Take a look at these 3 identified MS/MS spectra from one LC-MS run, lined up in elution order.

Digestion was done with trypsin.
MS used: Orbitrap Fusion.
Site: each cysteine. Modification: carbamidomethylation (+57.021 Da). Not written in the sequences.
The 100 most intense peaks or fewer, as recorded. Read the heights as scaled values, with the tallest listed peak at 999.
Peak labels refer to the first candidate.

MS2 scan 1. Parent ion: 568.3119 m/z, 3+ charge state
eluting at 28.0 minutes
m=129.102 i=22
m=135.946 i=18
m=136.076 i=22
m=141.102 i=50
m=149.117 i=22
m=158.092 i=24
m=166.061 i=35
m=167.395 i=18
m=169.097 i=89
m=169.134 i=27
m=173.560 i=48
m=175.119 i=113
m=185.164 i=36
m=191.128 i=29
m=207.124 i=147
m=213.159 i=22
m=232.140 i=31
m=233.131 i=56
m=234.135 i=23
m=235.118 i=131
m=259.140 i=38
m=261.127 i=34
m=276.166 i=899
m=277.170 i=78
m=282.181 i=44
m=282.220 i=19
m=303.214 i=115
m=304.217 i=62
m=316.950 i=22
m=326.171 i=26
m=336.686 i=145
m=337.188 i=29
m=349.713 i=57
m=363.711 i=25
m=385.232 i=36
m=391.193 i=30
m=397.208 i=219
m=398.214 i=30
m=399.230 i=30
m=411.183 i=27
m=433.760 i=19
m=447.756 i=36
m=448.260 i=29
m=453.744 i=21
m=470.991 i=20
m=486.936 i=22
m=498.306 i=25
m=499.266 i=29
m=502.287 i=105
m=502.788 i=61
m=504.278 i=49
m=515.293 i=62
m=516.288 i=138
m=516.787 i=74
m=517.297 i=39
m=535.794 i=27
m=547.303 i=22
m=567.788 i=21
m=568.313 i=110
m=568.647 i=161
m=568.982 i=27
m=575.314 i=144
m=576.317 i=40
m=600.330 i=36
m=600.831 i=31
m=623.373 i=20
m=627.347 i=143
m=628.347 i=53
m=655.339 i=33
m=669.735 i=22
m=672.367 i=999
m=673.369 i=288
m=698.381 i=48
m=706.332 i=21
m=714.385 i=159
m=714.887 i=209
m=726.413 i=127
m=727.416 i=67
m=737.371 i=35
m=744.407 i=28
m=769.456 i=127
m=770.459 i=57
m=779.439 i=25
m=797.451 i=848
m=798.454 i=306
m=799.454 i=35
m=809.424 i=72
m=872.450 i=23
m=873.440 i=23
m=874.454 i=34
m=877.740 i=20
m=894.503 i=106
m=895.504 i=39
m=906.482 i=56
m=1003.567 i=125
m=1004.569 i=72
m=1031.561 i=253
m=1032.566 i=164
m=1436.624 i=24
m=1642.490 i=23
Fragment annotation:
175.119: y1
276.166: y2
391.193: y3
504.278: y4
575.314: y5
672.367: y6
336.686: y6++
809.424: y7
906.482: y8
453.744: y8++
213.159: b2
498.306: b4
627.347: b5
726.413: b6
363.711: b6++
797.451: b7
399.230: b7++
894.503: b8
447.756: b8++
1031.561: b9
516.288: b9++
600.330: b11++
714.385: b13++
158.092: y1-NH3
259.140: y2-NH3
655.339: y6-NH3
737.371: y13-NH3++
779.439: b7-H2O
185.164: a2
769.456: a7
1003.567: a9
568.313: precursor+++
141.102: int. AP-CO
169.097: int. AP
207.124: int. PH-CO
235.118: int. PH
282.181: int. PAL
397.208: int. EVAP
277.170: y2 isotope
337.188: y6++ isotope
398.214: int. EVAP isotope
448.260: b8++ isotope
516.787: b9++ isotope
568.647: precursor+++ isotope
568.982: precursor+++ 2nd isotope
576.317: y5 isotope
600.831: b11++ isotope
628.347: b5 isotope
673.369: y6 isotope
714.887: b13++ isotope
727.416: b6 isotope
770.459: a7 isotope
798.454: b7 isotope
799.454: b7 2nd isotope
895.504: b8 isotope
1004.569: a9 isotope
1032.566: b9 isotope
Match: VLREEVAPHPALDTR
Chance of being right: 99%
PTMs: none

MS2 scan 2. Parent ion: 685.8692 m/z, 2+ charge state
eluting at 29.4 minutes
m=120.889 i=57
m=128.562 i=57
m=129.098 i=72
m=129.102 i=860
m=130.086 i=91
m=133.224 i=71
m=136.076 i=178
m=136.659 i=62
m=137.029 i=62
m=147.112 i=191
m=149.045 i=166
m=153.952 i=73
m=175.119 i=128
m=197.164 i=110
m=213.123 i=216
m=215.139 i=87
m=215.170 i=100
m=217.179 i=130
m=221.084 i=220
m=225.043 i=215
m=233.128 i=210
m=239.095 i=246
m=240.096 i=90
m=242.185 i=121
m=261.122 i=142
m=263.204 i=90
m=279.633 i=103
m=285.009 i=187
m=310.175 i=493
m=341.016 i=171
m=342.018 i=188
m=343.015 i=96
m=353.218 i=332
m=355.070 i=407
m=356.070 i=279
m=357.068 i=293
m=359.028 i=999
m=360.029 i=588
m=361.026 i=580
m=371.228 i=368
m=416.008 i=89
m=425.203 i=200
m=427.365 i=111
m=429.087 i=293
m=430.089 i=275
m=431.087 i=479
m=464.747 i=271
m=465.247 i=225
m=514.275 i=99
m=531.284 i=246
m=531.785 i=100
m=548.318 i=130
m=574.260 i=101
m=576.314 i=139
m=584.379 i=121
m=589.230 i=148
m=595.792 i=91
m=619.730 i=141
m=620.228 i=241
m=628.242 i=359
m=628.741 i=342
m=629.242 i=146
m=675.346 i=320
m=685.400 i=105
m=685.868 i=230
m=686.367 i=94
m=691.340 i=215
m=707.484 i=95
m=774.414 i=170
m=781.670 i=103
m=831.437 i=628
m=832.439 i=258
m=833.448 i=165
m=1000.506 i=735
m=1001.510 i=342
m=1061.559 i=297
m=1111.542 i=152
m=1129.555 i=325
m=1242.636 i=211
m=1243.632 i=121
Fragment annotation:
147.112: y1
310.175: y2
425.203: y3
675.346: y5
774.414: y6
1000.506: y8
1129.555: y9
1242.636: y10
242.185: b2
371.228: b3
1061.559: b9
531.284: b9++
129.102: y1-H2O
130.086: y1-NH3
1111.542: y9-H2O
353.218: b3-H2O
685.868: precursor++
465.247: int. VHLD
576.314: int. PEVHL
691.340: int. PEVHLD
136.076: Y immonium
531.785: b9++ isotope
686.367: precursor++ isotope
1001.510: y8 isotope
1243.632: y10 isotope
Match: KLEPEVHLDYK
Chance of being right: 99%
PTMs: none

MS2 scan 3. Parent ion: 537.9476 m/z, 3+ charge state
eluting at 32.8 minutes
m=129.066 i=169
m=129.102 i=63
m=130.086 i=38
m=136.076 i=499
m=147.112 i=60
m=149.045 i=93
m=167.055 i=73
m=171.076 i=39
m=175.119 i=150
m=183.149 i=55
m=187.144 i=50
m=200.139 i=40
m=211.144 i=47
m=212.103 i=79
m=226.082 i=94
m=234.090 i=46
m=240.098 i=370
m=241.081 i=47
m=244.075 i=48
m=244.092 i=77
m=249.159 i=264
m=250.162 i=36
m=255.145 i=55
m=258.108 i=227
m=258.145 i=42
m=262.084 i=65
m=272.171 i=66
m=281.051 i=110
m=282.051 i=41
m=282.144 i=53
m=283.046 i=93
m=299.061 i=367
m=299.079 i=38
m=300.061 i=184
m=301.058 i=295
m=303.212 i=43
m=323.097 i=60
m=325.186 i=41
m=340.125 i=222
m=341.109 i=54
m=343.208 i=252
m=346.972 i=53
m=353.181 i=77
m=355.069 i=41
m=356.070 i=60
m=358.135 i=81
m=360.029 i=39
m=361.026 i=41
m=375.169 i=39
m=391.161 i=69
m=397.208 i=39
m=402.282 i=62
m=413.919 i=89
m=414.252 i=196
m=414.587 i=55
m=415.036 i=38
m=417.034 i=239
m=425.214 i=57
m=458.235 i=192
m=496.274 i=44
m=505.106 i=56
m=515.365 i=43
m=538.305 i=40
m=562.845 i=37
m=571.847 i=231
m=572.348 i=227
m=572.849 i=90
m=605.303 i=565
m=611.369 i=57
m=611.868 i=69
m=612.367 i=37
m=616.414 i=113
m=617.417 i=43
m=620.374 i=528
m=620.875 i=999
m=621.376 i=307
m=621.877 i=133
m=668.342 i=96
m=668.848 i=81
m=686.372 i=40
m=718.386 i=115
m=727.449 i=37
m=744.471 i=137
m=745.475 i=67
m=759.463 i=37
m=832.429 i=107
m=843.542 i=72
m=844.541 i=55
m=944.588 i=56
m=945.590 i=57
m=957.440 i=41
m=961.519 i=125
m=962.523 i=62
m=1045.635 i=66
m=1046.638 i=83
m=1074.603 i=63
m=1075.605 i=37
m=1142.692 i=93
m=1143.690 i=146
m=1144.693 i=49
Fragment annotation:
147.112: y1
759.463: y6
961.519: y8
1074.603: y9
668.342: y11++
129.102: y1-H2O
130.086: y1-NH3
258.145: y2-H2O
249.159: a2
136.076: Y immonium
250.162: a2 isotope
668.848: y11++ isotope
962.523: y8 isotope
1075.605: y9 isotope
Match: YICTISDKELLEK
Chance of being right: 90%
PTMs: only the fixed ones
Probably co-isolated: EQLPPTTVQTIVKR [z=3] - y1 175.119, b2 258.108, y2 303.212, y3 402.282, y4 515.365, y5 616.414, y6 744.471, y7 843.542, y8 944.588, y9 1045.635, y10 1142.692